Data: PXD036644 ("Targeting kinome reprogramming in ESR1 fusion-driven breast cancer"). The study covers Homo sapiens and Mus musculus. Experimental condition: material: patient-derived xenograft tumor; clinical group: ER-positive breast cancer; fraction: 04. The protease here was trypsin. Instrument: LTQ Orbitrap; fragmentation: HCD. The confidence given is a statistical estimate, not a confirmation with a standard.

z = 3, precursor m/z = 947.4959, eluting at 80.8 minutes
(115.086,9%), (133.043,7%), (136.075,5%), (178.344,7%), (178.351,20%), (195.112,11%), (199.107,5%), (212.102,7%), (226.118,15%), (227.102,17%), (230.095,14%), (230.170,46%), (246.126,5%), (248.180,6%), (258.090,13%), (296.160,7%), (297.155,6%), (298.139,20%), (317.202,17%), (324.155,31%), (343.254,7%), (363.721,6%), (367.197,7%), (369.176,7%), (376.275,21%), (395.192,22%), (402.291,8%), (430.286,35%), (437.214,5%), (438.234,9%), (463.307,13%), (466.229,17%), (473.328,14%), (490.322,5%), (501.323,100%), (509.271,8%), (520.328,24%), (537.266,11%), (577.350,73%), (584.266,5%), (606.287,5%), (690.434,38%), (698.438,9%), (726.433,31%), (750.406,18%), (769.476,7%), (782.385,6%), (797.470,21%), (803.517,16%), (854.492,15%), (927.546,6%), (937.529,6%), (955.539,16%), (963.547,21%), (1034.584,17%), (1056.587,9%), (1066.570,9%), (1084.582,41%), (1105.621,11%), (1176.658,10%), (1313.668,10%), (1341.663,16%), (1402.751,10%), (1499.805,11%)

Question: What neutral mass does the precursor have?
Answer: That works out to 2839.466 Da: (m/z − 1.00728) × 3.

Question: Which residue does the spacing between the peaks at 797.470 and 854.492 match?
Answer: A residue mass of 57.021, that of glycine (G), matches the observed gap of 57.022.

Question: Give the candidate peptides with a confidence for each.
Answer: {"[+229.1629]-SLAPQAGTEPC[+57.0215]PPEAAAC[+57.0215]LLGGSK[+229.1629]": 0.99}

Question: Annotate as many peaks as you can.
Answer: 376.275 -> y1; 463.307 -> y2; 520.328 -> y3; 577.350 -> y4; 690.434 -> y5; 803.517 -> y6; 963.547 -> y7; 1034.584 -> y8; 1105.621 -> y9; 1176.658 -> y10; 1402.751 -> y12; 1499.805 -> y13; 750.406 -> y13++; 317.202 -> b1; 430.286 -> b2; 501.323 -> b3; 726.433 -> b5; 797.470 -> b6; 854.492 -> b7; 955.539 -> b8; 1084.582 -> b9; 1341.663 -> b11; 937.529 -> b8-H2O; 1066.570 -> b9-H2O; 402.291 -> a2; 473.328 -> a3; 698.438 -> a5; 769.476 -> a6; 927.546 -> a8; 1056.587 -> a9; 1313.668 -> a11; 195.112 -> internal PP; 199.107 -> internal EP-CO; 226.118 -> internal PQ; 227.102 -> internal EP; 230.095 -> internal PC[+57.0215]-CO; 258.090 -> internal PC[+57.0215]; 297.155 -> internal APQ; 298.139 -> internal PEA; 324.155 -> internal PPE; 369.176 -> internal PEAA; 395.192 -> internal PPEA; 466.229 -> internal PPEAA; 537.266 -> internal PPEAAA; 584.266 -> internal PQAGTE; 133.043 -> immonium C(cam); 230.170 -> whole tag

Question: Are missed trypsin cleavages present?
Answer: Missed sites: 0.

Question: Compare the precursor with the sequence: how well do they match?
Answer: The expected m/z is 947.4944, making the error +1.6 ppm.